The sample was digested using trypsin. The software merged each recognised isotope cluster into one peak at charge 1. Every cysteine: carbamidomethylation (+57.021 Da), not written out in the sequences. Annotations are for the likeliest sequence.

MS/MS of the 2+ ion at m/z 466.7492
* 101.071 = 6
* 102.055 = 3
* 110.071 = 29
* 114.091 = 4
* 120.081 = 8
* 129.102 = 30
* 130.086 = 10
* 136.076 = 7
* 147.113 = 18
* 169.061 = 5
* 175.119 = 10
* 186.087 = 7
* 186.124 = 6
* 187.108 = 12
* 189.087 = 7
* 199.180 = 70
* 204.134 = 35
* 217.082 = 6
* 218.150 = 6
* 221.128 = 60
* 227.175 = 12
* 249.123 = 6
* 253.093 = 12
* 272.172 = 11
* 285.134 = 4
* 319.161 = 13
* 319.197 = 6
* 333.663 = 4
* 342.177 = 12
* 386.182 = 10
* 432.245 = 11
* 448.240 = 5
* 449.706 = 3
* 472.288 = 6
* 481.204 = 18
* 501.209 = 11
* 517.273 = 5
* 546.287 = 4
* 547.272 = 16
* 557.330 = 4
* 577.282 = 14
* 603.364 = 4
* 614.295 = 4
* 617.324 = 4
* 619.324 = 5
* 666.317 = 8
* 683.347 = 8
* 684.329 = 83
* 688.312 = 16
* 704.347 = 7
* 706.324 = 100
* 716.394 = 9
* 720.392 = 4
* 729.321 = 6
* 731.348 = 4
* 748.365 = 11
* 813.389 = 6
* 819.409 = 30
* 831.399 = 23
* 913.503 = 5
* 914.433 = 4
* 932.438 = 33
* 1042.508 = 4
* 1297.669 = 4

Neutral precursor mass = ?
Evaluating 2 × (m/z − 1.00728) gives 931.484 Da.

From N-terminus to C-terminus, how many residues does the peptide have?
Residue count: 8.

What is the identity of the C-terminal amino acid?
Lysine, symbol K.

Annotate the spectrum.
706.324 (y6); 199.180 (a2); 819.409 (y7); 129.102 (y1-H2O); 147.113 (y1); 688.312 (y6-H2O); 577.282 (y5); 227.175 (b2); 130.086 (y1-NH3); 319.197 (y3); 218.150 (y2); 448.240 (y4); 102.055 (Imm-E)

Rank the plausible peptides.
LIEEETAK 99%

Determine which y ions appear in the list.
y1, y2, y3, y4, y5, y6 and y7.

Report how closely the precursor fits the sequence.
From the calculated m/z, 466.7504, an error of -2.5 ppm follows.